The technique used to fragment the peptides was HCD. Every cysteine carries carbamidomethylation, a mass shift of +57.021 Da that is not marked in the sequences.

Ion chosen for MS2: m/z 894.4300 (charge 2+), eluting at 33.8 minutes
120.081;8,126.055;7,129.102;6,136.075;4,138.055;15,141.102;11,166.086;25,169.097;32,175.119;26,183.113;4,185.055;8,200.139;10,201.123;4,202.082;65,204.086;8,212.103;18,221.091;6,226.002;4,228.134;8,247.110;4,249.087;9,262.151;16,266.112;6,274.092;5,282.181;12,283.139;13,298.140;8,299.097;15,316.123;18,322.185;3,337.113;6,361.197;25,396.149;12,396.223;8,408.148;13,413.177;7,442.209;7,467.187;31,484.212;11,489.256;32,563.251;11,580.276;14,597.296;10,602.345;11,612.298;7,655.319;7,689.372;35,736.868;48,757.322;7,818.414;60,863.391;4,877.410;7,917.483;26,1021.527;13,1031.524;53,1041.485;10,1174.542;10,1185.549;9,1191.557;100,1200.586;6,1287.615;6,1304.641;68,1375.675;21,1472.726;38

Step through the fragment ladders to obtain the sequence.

The precursor ion (m/z 894.4300, charge 2+) has a neutral mass of 1786.845 Da.

y series | from C-terminus | start H2O + H+ (19.018):
y1 175.119: +156.101 = R
y2 361.197: +186.078 = W
y3 489.256: +128.059 = Q
y4 602.345: +113.089 = L/I
y5 689.372: +87.027 = S
y6 818.414: +129.042 = E
y7 917.483: +99.069 = V
y8 1031.524: +114.041 = N
y9 1191.557: +160.033 = C(+57.02)
y10 1304.641: +113.084 = L/I
y11 1375.675: +71.034 = A
y12 1472.726: +97.051 = P
End of the y ladder to MH+: 315.13 = perhaps E + W (order unknown)

Start at 1.007 (a proton) and follow the b series from the N-terminus:
b2 202.082: +201.075 = perhaps N + S (order unknown)
b3 316.123: +114.041 = N
b4 413.177: +97.054 = P
b5 484.212: +71.035 = A
b6 597.296: +113.084 = L/I
b7 757.322: +160.026 = C(+57.02)

Result: (201.075 Da)NPALCNVESLQWR, incomplete where a mass is shown. L = Leu or Ile.

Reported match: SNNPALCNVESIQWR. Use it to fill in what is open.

SN weighs 201.075, for the gap of 201.075.
Total: 1786.842 Da calculated, 1786.845 Da from the precursor.

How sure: 99%
Marked peaks: y1 175.119, y2 361.197, y3 489.256, y4 602.345, y5 689.372, y6 818.414, y7 917.483, y8 1031.524, y9 1191.557, y10 1304.641, y11 1375.675, y12 1472.726, y12^2 736.868, b2 202.082, b3 316.123, b4 413.177, b5 484.212, b6 597.296, b7 757.322, y10-NH3 1287.615, b2-NH3 185.055, b3-NH3 299.097, b4-NH3 396.149, b5-NH3 467.187, b6-NH3 580.276, int(PA-CO) 141.102, int(PA) 169.097, int(SI-H2O) 183.113, int(SI) 201.123, int(NP) 212.103, int(PAL) 282.181, int(NPA) 283.139, int(NPAL) 396.223, int(PALC) 442.209, int(PALCNV) 655.319